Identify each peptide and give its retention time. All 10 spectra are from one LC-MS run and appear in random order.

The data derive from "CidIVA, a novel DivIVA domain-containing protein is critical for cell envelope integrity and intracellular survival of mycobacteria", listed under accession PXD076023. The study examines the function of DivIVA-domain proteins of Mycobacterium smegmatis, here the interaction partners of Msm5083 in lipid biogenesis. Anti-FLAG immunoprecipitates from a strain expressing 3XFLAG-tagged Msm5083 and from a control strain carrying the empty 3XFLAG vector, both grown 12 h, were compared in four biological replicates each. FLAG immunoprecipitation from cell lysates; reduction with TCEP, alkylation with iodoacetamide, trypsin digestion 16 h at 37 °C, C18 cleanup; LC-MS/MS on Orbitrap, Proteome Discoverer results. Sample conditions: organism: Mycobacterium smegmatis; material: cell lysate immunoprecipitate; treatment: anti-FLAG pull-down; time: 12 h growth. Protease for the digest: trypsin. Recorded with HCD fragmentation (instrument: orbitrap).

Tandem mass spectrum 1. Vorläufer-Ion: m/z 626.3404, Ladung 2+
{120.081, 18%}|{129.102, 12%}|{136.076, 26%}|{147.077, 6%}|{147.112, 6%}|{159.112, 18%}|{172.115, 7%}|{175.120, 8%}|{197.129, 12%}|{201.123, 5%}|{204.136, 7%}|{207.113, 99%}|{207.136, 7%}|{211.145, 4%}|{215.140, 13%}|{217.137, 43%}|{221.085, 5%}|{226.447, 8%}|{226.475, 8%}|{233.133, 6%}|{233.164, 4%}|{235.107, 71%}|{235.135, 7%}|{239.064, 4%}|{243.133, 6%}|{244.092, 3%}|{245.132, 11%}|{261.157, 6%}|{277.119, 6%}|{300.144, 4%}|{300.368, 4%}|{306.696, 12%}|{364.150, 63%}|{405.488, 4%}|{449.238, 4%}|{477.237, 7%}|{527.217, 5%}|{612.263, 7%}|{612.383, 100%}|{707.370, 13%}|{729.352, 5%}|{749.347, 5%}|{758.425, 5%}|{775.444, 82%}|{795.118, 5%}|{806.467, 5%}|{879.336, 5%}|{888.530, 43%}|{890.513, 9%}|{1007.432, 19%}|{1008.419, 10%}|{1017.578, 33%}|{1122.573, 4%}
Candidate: SFEIYPLQVR
Reliability: very strong
Matched peaks:
- 612.383: y5
- 207.113: a2
- 775.444: y6
- 235.107: b2
- 364.150: b3
- 888.530: y7
- 1017.578: y8
- 136.076: imm Y
- 120.081: imm F
- 215.140: int. EI-CO
- 306.696: y5++
- 175.120: y1
- 477.237: b4
- 243.133: int. EI
- 277.119: int. FE
- 758.425: y6-NH3
- 449.238: a4
- 211.145: int. PL
RT (min): 44.4

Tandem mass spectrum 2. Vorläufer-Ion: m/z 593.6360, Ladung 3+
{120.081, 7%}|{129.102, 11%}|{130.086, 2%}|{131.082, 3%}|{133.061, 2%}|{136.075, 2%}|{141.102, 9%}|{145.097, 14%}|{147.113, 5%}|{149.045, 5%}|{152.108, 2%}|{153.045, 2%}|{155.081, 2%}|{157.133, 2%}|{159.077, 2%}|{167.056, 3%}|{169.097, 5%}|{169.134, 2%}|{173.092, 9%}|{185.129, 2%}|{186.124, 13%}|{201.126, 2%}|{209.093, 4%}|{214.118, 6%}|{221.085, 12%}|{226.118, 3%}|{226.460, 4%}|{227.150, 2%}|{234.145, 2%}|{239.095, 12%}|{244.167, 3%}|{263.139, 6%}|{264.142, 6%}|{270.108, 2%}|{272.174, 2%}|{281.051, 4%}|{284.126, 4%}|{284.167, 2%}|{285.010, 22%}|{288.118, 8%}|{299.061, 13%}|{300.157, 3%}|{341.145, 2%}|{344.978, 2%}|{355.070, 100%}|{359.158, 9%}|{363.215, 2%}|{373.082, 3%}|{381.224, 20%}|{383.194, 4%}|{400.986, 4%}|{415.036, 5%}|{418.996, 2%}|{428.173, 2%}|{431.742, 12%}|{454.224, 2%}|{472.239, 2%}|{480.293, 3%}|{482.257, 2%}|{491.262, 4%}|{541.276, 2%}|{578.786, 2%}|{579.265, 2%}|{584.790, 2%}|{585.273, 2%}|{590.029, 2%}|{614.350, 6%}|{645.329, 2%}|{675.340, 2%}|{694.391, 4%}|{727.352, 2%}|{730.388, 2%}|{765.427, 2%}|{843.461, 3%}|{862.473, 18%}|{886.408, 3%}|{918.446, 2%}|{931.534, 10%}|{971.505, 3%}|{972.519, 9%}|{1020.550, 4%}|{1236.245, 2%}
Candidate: TADAIASEGTPADVVPHK
Reliability: very strong
Matched peaks:
- 381.224: y3
- 862.473: y8
- 145.097: a2
- 431.742: y8++
- 129.102: y1-H2O
- 359.158: b4
- 173.092: b2
- 288.118: b3
- 147.113: y1
- 694.391: y6
- 284.126: int. PAD
- 383.194: int. PADV
- 1020.550: y10
- 300.157: int. DAI
- 480.293: y4
- 363.215: y3-H2O
- 482.257: int. PADVV
- 472.239: b5
- 341.145: b4-H2O
- 765.427: y7
- 270.108: b3-H2O
- 645.329: y13-H2O++
- 454.224: b5-H2O
- 155.081: b2-H2O
- 130.086: y1-NH3
RT (min): 26.3

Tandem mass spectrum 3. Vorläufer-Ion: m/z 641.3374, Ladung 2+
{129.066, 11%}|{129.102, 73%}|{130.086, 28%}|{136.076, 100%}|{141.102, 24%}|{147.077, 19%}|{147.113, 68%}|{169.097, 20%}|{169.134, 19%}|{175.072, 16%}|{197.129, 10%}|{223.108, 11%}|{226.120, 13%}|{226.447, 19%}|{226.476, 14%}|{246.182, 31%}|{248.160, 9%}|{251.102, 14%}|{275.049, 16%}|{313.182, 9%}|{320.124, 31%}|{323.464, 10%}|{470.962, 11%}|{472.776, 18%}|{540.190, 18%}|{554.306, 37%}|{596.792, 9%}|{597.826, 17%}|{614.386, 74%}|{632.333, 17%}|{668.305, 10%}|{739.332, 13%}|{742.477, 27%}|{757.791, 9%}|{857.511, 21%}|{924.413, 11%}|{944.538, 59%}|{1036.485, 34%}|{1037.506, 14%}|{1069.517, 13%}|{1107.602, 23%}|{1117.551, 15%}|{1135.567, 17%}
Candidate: SSYSDKPGTIVK
Reliability: very strong
Matched peaks:
- 136.076: imm Y
- 614.386: y6
- 129.102: y1-H2O
- 147.113: y1
- 944.538: y9
- 554.306: y10++
- 1036.485: b10
- 246.182: y2
- 320.124: b3-H2O
- 130.086: y1-NH3
- 742.477: y7
- 1107.602: y10
- 857.511: y8
- 147.077: a2
- 472.776: y9++
- 540.190: b5
- 597.826: y11++
- 632.333: parent-H2O++
- 1135.567: b11
- 175.072: b2
- 1117.551: b11-H2O
- 251.102: int. SY
- 223.108: int. SY-CO
RT (min): 12.8

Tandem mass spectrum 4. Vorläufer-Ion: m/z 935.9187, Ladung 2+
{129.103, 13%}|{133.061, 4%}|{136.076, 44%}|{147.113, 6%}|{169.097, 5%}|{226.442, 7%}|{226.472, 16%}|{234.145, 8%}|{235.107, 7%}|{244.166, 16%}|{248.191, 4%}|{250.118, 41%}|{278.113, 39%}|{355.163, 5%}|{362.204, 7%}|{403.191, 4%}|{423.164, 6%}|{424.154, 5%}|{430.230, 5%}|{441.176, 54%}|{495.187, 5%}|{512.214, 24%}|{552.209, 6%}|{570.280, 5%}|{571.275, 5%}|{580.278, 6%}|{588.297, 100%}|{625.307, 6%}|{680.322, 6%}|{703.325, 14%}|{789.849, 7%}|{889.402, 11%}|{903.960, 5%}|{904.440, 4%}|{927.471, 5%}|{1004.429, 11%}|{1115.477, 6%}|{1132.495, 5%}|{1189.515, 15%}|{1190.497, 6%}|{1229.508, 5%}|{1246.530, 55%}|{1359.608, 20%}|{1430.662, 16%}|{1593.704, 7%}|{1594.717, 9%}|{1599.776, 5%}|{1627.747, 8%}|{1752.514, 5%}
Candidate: NYYALGGQDWDPEQSK
Reliability: very strong
Matched peaks:
- 588.297: y5
- 1246.530: y11
- 441.176: b3
- 136.076: imm Y
- 250.118: a2
- 278.113: b2
- 512.214: b4
- 1359.608: y12
- 1430.662: y13
- 1189.515: y10
- 703.325: y6
- 129.103: y1-H2O
- 889.402: y7
- 1004.429: y8
- 1594.717: y14 13C
- 234.145: y2
- 362.204: y3
- 1593.704: y14
- 235.107: int. YA
- 423.164: b3-H2O
- 147.113: y1
- 680.322: y12++
- 1115.477: y9-NH3
- 625.307: b5
- 1229.508: y11-NH3
- 571.275: y5-NH3
- 355.163: int. PEQ
- 424.154: b3-NH3
- 1132.495: y9
- 570.280: y5-H2O
- 495.187: b4-NH3
RT (min): 36.3

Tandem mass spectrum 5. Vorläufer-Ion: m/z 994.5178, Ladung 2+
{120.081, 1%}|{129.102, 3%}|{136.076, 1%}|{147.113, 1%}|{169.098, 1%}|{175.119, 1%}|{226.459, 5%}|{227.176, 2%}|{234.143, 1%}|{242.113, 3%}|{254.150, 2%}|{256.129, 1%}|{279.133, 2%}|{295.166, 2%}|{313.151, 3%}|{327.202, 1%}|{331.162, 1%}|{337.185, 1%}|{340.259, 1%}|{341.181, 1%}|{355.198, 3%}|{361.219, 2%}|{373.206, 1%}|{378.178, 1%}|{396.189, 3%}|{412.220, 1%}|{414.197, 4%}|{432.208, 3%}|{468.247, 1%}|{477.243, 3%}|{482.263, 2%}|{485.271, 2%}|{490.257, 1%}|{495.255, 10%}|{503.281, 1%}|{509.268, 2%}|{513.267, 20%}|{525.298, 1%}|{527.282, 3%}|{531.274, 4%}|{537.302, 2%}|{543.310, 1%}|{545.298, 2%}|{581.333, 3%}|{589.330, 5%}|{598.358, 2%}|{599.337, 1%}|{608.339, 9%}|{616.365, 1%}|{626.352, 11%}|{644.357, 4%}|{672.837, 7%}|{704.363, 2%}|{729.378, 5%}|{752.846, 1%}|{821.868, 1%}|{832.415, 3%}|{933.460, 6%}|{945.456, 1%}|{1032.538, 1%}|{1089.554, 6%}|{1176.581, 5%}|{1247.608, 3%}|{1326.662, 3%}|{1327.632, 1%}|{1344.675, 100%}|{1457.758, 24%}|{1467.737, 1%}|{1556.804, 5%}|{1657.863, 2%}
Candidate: GTTATVLPASGVTGADVESVR
Reliability: very strong
Matched peaks:
- 1344.675: y14
- 1457.758: y15
- 513.267: b6-H2O
- 626.352: b7-H2O
- 672.837: y14++
- 1089.554: y11
- 933.460: y9
- 729.378: y15++
- 1556.804: y16
- 1176.581: y12
- 589.330: y5
- 414.197: b5-H2O
- 531.274: b6
- 644.357: b7
- 1247.608: y13
- 432.208: b5
- 832.415: y8
- 313.151: b4-H2O
- 1326.662: y14-H2O
- 242.113: b3-H2O
- 361.219: y3
- 1657.863: y17
- 704.363: y6
- 373.206: int. TATV
- 169.098: int. PA
- 616.365: a7
- 256.129: int. PAS
- 503.281: a6
- 331.162: b4
- 1327.632: y14-NH3
- 490.257: y4
- 412.220: int. PASGV
- 175.119: y1
- 1032.538: y10
RT (min): 36.3

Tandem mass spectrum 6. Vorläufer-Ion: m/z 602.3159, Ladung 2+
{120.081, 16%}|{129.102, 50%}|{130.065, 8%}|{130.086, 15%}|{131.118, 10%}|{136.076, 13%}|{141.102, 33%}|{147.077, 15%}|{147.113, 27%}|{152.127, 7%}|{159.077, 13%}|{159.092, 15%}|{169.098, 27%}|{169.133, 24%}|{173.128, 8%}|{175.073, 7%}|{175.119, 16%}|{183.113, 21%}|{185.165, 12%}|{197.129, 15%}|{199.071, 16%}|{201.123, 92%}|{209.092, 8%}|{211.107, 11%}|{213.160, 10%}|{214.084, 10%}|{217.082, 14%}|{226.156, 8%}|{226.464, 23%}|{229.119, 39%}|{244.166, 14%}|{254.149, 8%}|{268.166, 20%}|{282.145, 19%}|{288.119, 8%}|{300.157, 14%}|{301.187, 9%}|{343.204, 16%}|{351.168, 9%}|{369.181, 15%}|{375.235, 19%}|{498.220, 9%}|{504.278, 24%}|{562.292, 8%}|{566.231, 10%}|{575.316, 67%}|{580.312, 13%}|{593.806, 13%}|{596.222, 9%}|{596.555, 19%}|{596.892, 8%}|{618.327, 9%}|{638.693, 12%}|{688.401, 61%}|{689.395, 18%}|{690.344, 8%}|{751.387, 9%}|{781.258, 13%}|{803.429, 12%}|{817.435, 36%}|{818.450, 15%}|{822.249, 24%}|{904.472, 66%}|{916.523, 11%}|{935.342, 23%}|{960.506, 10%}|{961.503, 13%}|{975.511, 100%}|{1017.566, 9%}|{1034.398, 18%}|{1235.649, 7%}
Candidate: EVASELAESLR
Reliability: very strong
Matched peaks:
- 975.511: y9
- 201.123: a2
- 575.316: y5
- 904.472: y8
- 688.401: y6
- 229.119: b2
- 817.435: y7
- 504.278: y4
- 375.235: y3
- 282.145: b3-H2O
- 175.119: y1
- 199.071: int. SE-H2O
- 369.181: b4-H2O
- 217.082: int. SE
- 300.157: b3
- 159.077: int. AS
- 593.806: parent-NH3++
- 211.107: b2-H2O
- 498.220: b5-H2O
- 288.119: int. ASE
RT (min): 32.4

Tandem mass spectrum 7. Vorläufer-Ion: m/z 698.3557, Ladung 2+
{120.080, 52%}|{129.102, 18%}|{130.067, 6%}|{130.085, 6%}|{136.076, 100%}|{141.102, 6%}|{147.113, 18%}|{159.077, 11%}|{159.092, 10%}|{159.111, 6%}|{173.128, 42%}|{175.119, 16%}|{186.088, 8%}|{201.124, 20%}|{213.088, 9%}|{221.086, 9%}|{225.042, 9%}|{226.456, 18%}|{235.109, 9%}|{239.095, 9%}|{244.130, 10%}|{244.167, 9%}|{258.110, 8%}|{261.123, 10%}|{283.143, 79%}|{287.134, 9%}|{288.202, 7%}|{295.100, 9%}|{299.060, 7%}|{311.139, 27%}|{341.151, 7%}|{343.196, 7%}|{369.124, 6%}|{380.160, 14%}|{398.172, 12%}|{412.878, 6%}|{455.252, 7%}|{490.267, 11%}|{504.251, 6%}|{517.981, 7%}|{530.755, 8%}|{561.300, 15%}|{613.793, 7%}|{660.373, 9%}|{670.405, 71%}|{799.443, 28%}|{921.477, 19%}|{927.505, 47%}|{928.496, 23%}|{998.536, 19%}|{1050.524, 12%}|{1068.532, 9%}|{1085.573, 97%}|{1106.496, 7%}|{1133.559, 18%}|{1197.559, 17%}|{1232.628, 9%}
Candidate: YFSAQEPWVLR
Reliability: very strong
Matched peaks:
- 136.076: imm Y
- 1085.573: y9
- 283.143: a2
- 670.405: y5
- 120.080: imm F
- 927.505: y7
- 799.443: y6
- 311.139: b2
- 998.536: y8
- 175.119: y1
- 380.160: b3-H2O
- 398.172: b3
- 159.077: int. SA
- 159.092: imm W
- 287.134: int. SAQ
- 235.109: int. FS
- 1232.628: y10
- 1068.532: y9-NH3
- 258.110: int. QE
- 288.202: y2
- 455.252: y7-H2O++
RT (min): 42.9

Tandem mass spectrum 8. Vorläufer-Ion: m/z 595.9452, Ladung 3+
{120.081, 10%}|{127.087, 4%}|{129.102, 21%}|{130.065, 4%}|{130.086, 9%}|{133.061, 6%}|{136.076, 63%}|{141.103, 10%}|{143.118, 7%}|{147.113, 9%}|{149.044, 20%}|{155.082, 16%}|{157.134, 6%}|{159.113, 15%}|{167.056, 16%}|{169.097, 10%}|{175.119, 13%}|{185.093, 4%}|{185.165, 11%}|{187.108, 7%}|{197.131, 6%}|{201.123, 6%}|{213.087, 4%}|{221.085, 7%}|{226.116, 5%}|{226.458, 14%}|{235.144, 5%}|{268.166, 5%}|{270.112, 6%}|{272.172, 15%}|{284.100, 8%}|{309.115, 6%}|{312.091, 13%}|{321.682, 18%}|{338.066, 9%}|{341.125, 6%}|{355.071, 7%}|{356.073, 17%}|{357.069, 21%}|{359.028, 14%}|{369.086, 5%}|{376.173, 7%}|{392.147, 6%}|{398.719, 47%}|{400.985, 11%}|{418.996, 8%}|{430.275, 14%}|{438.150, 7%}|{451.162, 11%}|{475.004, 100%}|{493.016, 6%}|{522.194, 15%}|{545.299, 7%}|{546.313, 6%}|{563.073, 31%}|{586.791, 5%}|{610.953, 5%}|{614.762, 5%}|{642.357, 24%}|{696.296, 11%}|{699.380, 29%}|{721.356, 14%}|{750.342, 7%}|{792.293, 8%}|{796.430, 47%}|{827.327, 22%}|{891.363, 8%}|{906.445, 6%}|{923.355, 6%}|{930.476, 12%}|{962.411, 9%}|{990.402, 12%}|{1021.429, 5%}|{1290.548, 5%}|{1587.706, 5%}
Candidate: GSVAHDEMYPGPDGVVR
Reliability: very strong
Matched peaks:
- 136.076: imm Y
- 796.430: y8
- 398.719: y8++
- 699.380: y7
- 642.357: y6
- 827.327: b8
- 321.682: y6++
- 430.275: y4
- 175.119: y1
- 990.402: b9
- 696.296: b7
- 545.299: y5
- 226.116: b3-H2O
RT (min): 25.7

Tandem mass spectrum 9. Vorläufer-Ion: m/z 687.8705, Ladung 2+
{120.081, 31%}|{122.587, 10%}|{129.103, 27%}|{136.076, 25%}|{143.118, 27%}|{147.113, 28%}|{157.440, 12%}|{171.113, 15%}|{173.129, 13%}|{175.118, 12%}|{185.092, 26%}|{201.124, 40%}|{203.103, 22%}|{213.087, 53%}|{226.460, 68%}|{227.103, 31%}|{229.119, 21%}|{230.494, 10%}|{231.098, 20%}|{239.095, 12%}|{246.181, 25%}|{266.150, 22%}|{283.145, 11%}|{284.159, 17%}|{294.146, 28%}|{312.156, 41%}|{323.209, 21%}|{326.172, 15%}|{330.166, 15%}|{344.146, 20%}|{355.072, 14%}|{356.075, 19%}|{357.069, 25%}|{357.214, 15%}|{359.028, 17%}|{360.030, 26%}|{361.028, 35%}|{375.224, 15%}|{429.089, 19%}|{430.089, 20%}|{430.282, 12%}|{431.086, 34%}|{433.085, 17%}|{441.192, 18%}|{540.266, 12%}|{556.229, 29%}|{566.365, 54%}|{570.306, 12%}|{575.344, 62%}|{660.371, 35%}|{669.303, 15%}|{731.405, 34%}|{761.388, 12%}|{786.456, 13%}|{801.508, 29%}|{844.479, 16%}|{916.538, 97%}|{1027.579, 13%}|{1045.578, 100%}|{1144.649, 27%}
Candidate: ETVEDLLSLEVK
Reliability: very strong
Matched peaks:
- 1045.578: y9
- 916.538: y8
- 575.344: y5
- 213.087: b2-H2O
- 312.156: b3-H2O
- 801.508: y7
- 556.229: b5-H2O
- 147.113: y1
- 1144.649: y10
- 129.103: y1-H2O
- 246.181: y2
- 203.103: a2
- 231.098: b2
- 344.146: int. VED
- 330.166: b3
- 357.214: y3-H2O
- 375.224: y3
RT (min): 49.1

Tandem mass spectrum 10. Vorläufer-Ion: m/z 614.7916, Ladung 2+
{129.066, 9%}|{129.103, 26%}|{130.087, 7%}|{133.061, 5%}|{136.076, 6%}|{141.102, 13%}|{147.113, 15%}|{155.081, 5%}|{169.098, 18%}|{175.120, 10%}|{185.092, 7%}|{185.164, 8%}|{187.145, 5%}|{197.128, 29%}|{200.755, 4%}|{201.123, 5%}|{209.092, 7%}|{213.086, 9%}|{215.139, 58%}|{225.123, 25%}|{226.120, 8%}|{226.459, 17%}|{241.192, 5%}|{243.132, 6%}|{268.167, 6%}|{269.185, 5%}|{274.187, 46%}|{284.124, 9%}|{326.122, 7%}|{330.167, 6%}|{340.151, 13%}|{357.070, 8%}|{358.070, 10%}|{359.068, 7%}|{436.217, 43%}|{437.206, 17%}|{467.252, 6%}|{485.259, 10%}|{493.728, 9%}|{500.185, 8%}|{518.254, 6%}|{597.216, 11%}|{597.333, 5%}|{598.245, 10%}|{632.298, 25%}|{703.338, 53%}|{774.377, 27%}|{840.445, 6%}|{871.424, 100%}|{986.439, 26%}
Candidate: EIDPAANEDVR
Reliability: very strong
Matched peaks:
- 871.424: y8
- 215.139: a2
- 703.338: y6
- 274.187: y2
- 436.217: y8++
- 774.377: y7
- 986.439: y9
- 225.123: b2-H2O
- 632.298: y5
- 169.098: int. PA
- 437.206: b4-H2O
- 141.102: int. PA-CO
- 340.151: b3-H2O
- 175.120: y1
- 598.245: int. PAANED
- 284.124: int. DPA
- 213.086: int. DP
- 493.728: y9++
- 185.092: int. DP-CO
- 518.254: y4
- 243.132: b2
- 330.167: a3
RT (min): 17.5